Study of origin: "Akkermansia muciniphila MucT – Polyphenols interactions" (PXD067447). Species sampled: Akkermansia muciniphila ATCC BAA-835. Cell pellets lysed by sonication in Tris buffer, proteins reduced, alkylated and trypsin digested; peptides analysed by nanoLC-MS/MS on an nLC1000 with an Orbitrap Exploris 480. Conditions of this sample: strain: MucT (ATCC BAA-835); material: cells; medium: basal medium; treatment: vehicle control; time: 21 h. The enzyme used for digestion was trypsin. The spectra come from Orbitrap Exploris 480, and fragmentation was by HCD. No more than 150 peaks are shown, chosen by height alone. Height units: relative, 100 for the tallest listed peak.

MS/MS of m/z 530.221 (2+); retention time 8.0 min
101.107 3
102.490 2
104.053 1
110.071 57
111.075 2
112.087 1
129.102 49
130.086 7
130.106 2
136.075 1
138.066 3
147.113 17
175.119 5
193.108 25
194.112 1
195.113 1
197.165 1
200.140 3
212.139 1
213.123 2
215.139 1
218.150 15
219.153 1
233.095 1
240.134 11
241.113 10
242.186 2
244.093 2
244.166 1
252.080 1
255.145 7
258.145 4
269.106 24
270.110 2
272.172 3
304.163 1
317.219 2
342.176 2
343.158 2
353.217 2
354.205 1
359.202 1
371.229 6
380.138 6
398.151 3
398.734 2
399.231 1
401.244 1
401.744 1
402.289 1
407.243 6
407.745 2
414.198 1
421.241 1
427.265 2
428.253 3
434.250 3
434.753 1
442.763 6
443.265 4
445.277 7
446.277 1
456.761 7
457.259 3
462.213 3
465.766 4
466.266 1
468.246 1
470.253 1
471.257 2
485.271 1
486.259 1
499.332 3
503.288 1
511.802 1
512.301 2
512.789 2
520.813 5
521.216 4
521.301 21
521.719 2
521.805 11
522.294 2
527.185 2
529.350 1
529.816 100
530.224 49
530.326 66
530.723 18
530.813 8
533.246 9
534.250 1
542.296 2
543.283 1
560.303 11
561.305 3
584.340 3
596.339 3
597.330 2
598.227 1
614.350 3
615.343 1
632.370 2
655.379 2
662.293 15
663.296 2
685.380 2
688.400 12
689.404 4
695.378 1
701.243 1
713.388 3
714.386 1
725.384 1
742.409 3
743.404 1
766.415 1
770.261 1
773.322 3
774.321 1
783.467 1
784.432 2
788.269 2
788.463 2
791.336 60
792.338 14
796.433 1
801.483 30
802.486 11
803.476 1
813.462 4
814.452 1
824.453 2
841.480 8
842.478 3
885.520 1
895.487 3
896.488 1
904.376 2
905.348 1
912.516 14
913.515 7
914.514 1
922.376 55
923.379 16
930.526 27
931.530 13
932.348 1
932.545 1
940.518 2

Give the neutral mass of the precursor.
Result 1058.427 Da; calc: (m/z − 1.00728) × 2.

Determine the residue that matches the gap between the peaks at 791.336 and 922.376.
The gap is 131.040, which matches methionine (M), residue mass 131.040.

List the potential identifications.
1. HMEEACSPR [99%]

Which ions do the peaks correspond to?
791.336 y7 | 110.071 H immonium | 922.376 y8 | 530.224 precursor++ | 269.106 b2 | 530.723 precursor++ iso1 | 923.379 y8 iso1 | 662.293 y6 | 792.338 y7 iso1 | 241.113 a2 | 533.246 y5 | 255.145 y2-NH3 | 380.138 b3-H2O | 175.119 y1 | 521.216 precursor-H2O++ | 773.322 y7-H2O | 272.172 y2 | 398.151 b3 | 462.213 y4 | 663.296 y6 iso1 | 111.075 H immonium iso1 | 788.269 b7 | 342.176 y3-NH3 | 521.719 precursor-H2O++ iso1 | 270.110 b2 iso1 | 112.087 R-NH3 immonium | 534.250 y5 iso1 | 104.053 M immonium | 770.261 b7-H2O | 774.321 y7-H2O iso1 | 905.348 y8-NH3 | 701.243 b6 | 359.202 y3 | 598.227 b5

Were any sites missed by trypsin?
None were missed.

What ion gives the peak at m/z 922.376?
m/z 922.376 is due to y8, that is, the last 8 residues (MEEACSPR), charge 1+.